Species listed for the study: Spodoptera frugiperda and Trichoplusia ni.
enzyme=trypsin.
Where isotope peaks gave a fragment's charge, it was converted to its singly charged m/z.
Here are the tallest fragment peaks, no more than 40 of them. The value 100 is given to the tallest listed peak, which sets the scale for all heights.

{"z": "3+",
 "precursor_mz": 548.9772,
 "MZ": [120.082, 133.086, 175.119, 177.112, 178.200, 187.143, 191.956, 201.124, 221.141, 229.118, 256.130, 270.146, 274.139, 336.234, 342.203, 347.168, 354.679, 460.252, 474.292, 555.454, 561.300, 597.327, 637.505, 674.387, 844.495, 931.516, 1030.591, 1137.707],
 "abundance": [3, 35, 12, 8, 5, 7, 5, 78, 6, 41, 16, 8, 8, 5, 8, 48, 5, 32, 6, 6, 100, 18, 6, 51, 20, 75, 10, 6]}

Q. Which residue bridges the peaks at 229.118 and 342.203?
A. Measured gap 113.085 versus residue mass 113.084: a match to leucine or isoleucine (L/I).

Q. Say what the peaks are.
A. y1+ = 175.119 | y3+ = 347.168 | y4+ = 460.252 | y5+ = 561.300 | y6+ = 674.387 | y8+ = 844.495 | y9+ = 931.516 | y10+ = 1030.591 | b2+ = 229.118 | b3+ = 342.203 | b6-H2O+ = 597.327 | a2+ = 201.124 | int(SSV-H2O) = 256.130 | int(SSV) = 274.139

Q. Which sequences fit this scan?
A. DLISSVVSGLLTIGDR
Certainty: confident

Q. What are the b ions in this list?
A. b2 and b3.